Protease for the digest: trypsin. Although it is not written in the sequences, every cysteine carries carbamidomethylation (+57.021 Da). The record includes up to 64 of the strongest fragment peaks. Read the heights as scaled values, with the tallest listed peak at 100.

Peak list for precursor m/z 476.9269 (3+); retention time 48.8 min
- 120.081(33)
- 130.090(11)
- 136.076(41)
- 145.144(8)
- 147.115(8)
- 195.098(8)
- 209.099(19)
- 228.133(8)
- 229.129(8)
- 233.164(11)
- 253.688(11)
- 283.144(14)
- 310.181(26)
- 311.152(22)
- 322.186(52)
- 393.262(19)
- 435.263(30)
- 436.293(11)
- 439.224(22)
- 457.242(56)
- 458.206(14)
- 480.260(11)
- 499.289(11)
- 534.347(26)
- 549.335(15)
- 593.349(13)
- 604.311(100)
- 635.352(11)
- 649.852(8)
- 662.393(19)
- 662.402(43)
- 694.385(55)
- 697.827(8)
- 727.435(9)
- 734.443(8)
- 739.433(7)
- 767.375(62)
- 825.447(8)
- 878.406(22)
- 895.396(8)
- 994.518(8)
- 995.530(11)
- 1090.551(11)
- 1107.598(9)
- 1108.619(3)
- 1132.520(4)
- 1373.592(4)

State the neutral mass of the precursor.
1427.759 Da. Working: subtract the proton mass 1.00728 from the m/z, then multiply by 3.

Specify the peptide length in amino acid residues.
It contains 11 residues.

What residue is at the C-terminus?
Residue: lysine (K).

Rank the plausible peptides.
IAHLVQYFFYK, almost certain, 99%

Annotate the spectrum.
120.08 is immonium F, 130.09 is y1-NH3, 136.08 is immonium Y, 147.12 is y1, 228.13 is internal-VQ, 229.13 is y3++, 310.18 is y2, 322.19 is b3, 435.26 is b4, 457.24 is y3, 458.21 is internal-YFF, 534.35 is b5, 604.31 is y4, 649.85 is y10-NH3++, 662.40 is b6, 767.38 is y5, 825.45 is b7, 878.41 is y6-NH3, 994.52 is y7, 1090.55 is y8-NH3, 1107.60 is y8, 1108.62 is y8 isotope